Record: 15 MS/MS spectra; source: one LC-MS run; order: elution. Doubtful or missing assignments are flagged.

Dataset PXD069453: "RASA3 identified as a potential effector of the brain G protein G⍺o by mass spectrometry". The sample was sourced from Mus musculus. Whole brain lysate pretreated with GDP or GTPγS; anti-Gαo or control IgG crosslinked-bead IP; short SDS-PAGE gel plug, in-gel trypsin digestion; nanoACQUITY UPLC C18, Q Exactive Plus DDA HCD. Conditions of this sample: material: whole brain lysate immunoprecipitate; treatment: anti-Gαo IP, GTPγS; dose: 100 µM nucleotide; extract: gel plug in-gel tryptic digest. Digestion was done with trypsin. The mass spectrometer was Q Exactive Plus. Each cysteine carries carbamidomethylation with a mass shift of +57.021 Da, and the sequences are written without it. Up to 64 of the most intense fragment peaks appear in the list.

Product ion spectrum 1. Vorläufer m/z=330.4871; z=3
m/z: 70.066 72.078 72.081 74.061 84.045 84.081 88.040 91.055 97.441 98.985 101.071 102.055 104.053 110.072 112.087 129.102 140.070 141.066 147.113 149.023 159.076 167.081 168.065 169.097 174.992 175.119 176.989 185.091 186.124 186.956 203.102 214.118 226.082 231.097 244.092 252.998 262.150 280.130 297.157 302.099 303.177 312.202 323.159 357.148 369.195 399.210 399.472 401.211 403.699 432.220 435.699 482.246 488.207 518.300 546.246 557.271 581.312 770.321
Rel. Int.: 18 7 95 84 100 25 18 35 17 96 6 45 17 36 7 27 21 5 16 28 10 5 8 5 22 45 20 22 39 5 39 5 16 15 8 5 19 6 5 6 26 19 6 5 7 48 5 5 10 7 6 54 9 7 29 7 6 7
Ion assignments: 175.119 y1 +R, 262.150 y2 +S, 399.210 y3 +H, 546.246 y4 +M(ox), 323.159 y5++ +V, 231.097 b2 +TE, 482.246 y4-CH4SO, 581.312 y5-CH4SO, 435.699 y7-H2O++, 74.061 a1, 203.102 a2, 72.081 imm V, 84.045 imm E-H2O, 102.055 imm E, 104.053 imm M, 110.072 imm H, 112.087 imm R-NH3
Candidates:
- TENVM(ox)HSR	99%
Mods: oxidation on M5 | Elemental formula: C38H64N14O15S | Explained intensity: 51% | Bond coverage: 6 of 7 | Residues the ladder does not order: T1-E2

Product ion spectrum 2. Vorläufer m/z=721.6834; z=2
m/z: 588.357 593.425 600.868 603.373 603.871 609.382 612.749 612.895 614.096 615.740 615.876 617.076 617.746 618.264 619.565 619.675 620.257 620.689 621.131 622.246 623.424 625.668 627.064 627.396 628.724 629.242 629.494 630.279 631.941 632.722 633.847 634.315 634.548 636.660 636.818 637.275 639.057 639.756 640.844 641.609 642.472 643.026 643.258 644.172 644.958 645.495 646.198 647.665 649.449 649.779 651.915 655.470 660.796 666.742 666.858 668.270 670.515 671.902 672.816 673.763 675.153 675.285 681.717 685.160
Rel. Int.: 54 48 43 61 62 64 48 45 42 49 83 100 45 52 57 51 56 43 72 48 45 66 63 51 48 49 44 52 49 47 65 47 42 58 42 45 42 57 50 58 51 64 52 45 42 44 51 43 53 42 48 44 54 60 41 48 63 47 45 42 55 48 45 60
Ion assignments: no assignments
Candidates: no confident match

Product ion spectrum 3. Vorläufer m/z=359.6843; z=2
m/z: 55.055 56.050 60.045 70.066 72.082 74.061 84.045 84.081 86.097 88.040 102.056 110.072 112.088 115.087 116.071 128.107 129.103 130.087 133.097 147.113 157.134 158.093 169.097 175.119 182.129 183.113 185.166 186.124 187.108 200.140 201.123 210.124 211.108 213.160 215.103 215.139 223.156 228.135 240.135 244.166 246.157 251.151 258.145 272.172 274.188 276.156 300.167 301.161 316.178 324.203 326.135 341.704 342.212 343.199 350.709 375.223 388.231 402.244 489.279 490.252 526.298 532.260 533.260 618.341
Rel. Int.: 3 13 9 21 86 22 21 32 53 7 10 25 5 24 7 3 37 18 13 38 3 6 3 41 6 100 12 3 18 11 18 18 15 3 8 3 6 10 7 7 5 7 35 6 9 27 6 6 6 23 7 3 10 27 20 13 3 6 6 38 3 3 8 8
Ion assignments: no assignments
Candidates: unassigned

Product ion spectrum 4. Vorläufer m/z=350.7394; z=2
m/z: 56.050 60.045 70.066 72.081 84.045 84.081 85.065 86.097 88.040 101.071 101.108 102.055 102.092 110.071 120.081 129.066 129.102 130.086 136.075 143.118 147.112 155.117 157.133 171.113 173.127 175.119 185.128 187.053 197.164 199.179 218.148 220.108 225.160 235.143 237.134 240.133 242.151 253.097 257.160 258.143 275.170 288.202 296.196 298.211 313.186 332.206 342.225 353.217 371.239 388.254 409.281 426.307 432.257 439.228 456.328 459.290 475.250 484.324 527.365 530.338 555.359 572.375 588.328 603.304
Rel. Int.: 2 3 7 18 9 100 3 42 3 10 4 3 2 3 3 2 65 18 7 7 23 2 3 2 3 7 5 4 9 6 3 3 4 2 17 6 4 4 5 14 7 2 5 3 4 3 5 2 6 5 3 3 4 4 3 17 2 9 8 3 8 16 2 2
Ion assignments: 147.112 y1 +K, 218.148 y2 +A, 275.170 y3 +G, 388.254 y4 +L, 185.128 b2 +AL, 426.307 b4 +KL, 129.102 y1-H2O, 130.086 y1-NH3, 257.160 y3-H2O, 258.143 y3-NH3, 296.196 b3-NH3, 409.281 b4-NH3, 157.133 a2, 342.225 prec-NH3++, 242.151 int(LGA), 84.081 imm K-NH3, 86.097 imm L/I, 101.108 imm K
Candidates:
- ALKLGAK	75%
- none of these	25%

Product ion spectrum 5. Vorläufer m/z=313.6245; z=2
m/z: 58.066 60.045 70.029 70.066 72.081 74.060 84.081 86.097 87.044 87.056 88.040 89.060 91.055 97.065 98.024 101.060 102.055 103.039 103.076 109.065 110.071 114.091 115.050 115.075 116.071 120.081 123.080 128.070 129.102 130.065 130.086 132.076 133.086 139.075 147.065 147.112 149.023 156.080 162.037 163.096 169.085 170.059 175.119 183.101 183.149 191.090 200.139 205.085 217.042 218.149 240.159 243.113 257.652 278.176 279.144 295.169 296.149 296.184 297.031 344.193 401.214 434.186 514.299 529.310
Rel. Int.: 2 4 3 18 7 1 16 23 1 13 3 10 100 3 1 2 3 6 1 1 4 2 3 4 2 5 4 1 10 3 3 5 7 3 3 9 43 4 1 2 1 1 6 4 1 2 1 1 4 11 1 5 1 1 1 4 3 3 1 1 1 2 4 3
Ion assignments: no assignments
Candidates: no reliable match

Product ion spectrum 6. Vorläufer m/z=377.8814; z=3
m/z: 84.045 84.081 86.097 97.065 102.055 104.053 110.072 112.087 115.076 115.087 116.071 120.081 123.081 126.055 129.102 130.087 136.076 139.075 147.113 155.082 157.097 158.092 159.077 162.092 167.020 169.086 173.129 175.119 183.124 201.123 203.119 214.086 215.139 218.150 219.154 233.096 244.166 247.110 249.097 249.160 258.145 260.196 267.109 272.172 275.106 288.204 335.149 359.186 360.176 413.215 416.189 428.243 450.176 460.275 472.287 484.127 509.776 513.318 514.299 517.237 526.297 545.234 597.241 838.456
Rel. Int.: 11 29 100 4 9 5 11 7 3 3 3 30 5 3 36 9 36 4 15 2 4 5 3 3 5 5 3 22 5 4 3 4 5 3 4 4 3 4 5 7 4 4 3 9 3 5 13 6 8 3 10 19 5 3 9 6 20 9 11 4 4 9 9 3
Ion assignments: 175.119 y1 +R, 288.204 y2 +L, 513.318 y4 +PQ, 428.243 y7++ +GRE, 509.776 y8++ +Y, 158.092 y1-NH3, 838.456 y7-NH3, 249.160 a2, 84.045 imm E-H2O, 86.097 imm L/I, 102.055 imm E, 112.087 imm R-NH3, 136.076 imm Y
Candidates:
- LYGREPQLR	80%
- none of these	20%

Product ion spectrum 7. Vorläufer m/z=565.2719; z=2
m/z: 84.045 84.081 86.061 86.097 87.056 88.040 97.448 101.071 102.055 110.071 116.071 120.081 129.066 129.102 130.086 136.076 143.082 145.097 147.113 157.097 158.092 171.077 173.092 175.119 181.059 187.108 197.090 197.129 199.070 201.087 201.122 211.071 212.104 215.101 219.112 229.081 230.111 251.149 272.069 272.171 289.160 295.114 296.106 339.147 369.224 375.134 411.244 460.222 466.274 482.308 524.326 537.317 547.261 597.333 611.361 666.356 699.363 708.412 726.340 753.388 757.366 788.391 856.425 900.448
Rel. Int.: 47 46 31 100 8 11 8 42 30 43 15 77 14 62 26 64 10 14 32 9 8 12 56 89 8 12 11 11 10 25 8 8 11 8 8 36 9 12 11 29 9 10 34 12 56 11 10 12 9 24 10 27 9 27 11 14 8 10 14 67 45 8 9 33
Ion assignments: no assignments
Candidates: unidentified

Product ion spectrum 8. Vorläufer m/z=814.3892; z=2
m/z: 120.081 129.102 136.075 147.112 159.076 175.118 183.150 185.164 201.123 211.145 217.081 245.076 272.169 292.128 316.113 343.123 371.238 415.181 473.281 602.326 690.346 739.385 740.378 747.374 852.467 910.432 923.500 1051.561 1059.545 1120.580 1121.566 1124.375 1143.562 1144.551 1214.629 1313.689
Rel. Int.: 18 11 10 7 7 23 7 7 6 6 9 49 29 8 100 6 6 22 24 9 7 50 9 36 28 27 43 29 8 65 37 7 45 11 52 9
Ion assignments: 175.118 y1 +R, 690.346 y7, 747.374 y8 +G, 910.432 y9 +Y, 1120.580 y11 +PL, 159.076 b2 +GT, 343.123 b4-H2O, 120.081 imm F, 136.075 imm Y
Candidates:
- GTSDFPLYGGGSSVQR	90%
Mods: none | Elemental formula: C70H106N20O25 | Explained intensity: 24% | Bond coverage: 6 of 15 | Residues the ladder does not order: G1-T2, S3-F5, P6-L7, G10-Q15

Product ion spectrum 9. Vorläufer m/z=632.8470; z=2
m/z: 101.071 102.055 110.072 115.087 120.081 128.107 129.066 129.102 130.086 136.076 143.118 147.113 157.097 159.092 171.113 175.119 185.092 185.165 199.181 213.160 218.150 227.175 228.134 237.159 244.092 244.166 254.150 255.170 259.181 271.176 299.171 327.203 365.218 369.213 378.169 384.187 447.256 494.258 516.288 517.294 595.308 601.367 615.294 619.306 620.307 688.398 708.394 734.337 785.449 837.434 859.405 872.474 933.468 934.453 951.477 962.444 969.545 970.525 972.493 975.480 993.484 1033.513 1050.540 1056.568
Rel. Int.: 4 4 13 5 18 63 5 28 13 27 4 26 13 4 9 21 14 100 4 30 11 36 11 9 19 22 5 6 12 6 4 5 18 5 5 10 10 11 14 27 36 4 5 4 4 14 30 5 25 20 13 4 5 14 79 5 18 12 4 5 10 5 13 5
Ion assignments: no assignments
Candidates: none found

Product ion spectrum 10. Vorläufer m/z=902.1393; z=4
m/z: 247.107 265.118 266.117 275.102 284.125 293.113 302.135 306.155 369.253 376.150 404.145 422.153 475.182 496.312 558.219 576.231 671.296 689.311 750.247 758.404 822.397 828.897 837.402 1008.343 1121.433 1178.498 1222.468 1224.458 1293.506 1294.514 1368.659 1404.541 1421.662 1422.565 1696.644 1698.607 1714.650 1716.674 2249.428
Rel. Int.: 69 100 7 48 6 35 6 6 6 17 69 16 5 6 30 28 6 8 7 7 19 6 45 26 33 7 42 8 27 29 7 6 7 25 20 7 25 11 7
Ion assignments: no assignments
Candidates: none found

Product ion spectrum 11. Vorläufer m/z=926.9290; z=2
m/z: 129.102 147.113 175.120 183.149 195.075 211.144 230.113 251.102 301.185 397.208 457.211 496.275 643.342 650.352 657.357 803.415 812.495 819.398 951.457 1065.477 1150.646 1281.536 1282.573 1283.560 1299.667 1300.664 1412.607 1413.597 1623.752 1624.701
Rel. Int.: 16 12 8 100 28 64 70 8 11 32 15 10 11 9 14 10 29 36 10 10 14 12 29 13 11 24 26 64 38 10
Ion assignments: no assignments
Candidates: unidentified

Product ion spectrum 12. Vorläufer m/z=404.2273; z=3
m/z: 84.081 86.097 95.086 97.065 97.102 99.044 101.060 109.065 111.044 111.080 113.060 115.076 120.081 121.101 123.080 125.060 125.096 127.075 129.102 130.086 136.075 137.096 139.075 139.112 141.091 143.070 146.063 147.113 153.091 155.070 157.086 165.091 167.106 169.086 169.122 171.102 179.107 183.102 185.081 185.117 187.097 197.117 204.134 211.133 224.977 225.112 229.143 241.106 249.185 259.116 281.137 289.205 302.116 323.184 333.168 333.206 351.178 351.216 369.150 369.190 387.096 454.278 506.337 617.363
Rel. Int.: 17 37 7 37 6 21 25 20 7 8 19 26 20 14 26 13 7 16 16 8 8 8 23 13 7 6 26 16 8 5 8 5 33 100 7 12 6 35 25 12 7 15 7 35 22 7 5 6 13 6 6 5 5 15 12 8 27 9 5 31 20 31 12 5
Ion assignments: no assignments
Candidates: unassigned

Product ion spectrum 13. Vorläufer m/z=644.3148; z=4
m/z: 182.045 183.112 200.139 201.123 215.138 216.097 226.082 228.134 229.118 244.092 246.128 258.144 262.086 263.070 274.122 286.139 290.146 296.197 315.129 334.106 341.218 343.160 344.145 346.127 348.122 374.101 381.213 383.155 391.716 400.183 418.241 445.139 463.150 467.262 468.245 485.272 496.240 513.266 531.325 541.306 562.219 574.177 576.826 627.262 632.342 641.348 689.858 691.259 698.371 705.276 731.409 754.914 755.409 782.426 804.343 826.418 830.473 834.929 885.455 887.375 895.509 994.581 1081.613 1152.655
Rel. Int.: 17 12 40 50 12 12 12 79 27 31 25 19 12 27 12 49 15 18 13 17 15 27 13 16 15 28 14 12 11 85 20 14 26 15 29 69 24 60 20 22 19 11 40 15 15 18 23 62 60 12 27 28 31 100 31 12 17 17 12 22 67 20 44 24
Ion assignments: no assignments
Candidates: no reliable match

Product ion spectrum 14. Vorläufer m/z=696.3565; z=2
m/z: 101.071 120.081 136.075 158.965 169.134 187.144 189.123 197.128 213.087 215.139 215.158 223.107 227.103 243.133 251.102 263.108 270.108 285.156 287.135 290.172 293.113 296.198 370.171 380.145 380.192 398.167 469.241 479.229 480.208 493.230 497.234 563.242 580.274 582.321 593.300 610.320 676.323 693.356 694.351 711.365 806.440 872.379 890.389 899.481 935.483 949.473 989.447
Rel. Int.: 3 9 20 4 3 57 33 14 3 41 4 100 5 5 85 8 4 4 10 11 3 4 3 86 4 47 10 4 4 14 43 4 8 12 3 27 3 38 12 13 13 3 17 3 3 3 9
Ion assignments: no assignments
Candidates: not identified

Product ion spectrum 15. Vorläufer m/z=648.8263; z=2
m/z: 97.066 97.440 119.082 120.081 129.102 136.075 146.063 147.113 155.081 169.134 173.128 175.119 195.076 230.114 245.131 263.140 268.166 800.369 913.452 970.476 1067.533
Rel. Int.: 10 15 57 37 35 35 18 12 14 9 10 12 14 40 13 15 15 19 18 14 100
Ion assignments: 175.119 y1 +R, 800.369 y6, 913.452 y7 +L, 970.476 y8 +G, 1067.533 y9 +P, 230.114 b2 +TQ, 155.081 int(PG), 268.166 int(PGL), 120.081 imm F
Candidates:
- TQPGLFAEMFR	90%
Mods: none | Elemental formula: C59H89N15O16S | Explained intensity: 52% | Bond coverage: 5 of 10 | Residues the ladder does not order: T1-Q2, F6-F10